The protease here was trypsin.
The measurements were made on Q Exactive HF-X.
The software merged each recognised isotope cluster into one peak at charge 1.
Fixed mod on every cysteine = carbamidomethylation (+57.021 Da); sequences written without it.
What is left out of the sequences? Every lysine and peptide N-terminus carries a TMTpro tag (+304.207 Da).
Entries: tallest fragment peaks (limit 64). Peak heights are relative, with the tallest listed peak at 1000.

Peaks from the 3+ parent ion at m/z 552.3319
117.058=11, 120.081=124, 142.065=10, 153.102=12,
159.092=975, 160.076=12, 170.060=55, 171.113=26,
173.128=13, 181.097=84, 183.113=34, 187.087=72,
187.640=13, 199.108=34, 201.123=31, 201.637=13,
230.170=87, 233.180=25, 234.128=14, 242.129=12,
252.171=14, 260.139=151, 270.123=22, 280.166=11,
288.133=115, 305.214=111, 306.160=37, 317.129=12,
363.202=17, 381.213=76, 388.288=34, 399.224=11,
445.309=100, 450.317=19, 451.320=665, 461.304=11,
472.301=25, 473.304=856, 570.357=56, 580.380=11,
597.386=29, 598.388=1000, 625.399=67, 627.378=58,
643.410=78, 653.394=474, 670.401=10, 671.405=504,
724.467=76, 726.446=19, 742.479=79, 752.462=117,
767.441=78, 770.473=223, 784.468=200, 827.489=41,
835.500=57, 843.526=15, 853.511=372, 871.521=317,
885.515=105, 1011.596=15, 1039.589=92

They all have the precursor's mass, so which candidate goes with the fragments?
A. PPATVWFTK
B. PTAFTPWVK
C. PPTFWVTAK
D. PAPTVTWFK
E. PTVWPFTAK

The answer is D. Totals of matched b and y ions: 5 for A, 1 for B, 1 for C, 9 for D and 3 for E.

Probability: 99%
Interpreted peaks:
ion	m/z
y1	451.320
y2	598.388
y3	784.468
y4	885.515
b2	473.304
b3	570.357
b4	671.405
b5	770.473
b6	871.521
y2-18	580.380
y3-17	767.441
b4-18	653.394
b5-18	752.462
b6-18	853.511
b7-18	1039.589
a2	445.309
a4	643.410
a5	742.479
a6	843.526
internal-PT-28	171.113
internal-TV-28	173.128
internal-PT-18	181.097
internal-TV-18	183.113
internal-PT	199.108
internal-TV	201.123
internal-TW-28	260.139
internal-TW-18	270.123
internal-TW	288.133
internal-PTVT	399.224
imm. F	120.081
imm. W	159.092
tag ion	305.214